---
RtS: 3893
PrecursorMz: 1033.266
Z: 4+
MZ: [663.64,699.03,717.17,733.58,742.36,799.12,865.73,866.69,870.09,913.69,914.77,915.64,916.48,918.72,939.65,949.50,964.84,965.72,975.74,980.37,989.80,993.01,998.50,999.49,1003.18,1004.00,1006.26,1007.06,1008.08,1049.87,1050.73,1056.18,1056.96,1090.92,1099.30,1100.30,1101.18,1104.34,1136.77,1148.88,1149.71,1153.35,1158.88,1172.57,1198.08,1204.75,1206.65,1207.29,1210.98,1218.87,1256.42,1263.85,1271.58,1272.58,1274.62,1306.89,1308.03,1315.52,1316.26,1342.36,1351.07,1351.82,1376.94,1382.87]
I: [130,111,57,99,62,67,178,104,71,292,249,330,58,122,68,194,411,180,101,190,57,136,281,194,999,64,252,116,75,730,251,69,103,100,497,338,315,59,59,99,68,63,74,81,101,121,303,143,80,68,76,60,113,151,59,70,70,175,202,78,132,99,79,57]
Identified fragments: y8 = 918.72, y9 = 989.80, y12 = 1376.94, y15++ = 870.09, y16++ = 913.69, y18++ = 1006.26, y19++ = 1049.87, y20++ = 1099.30, y21++ = 1148.88, y23++ = 1271.58, y24++ = 1315.52, y25++ = 1351.07
Suggested sequence: TIVMGVNH[Carbamidomethyl]TEYQASMDVVSNASC[Carbamidomethyl]TTNC[Carbamidomethyl]LAPLVHVLLK - 15%; alternatively TIVMGVNHTE[Carbamidomethyl]YQASMDVVSNASC[Carbamidomethyl]TTNC[Carbamidomethyl]LAPLVHVLLK - 10%; alternatively TIVM[Carbamidomethyl]GVNHTEYQASMDVVSNASC[Carbamidomethyl]TTNC[Carbamidomethyl]LAPLVHVLLK - 5%

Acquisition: Biological source: Euglena gracilis. Proteomic study of the flagella and pellicle of the photosynthetic protist Euglena gracilis. Isolated flagellar and pellicle fractions were each compared with whole cell lysate, three replicates each, to find proteins enriched in each fraction. Experimental condition: strain: Z1; medium: Hutner's medium; material: flagellar fraction. The digest was prepared with trypsin. Fragmentation: CID; instrument: LTQ Orbitrap Velos. Fragment m/z values are accurate only to about 0.5.